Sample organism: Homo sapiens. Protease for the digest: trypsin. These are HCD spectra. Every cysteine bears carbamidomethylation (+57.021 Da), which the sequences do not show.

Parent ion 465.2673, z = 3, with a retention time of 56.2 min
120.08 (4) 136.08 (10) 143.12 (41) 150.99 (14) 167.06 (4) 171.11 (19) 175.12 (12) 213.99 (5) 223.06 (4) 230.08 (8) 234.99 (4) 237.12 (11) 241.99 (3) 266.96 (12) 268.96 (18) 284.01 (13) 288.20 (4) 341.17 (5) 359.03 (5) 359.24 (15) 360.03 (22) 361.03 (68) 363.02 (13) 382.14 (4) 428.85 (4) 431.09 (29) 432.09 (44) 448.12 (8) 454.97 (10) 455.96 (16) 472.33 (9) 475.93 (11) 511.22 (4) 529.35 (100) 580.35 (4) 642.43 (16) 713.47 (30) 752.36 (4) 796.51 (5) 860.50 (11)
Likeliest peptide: GLVTYM[Oxidation]ALGLALR (prob. 99%)
Formula: C63H108N16O17S
Cleavages seen: 9 of 12
Taxon: Homo sapiens
Identified fragments: 529.35 is y5, 143.12 is a2, 713.47 is y7, 171.11 is b2, 642.43 is y6, 359.24 is y3, 175.12 is y1, 860.50 is y8, 136.08 is imm. Y, 472.33 is y4, 796.51 is y8-CH4SO, 511.22 is int(VTYM[Oxidation]), 752.36 is b7, 288.20 is y2, 382.14 is int(YM[Oxidation]A)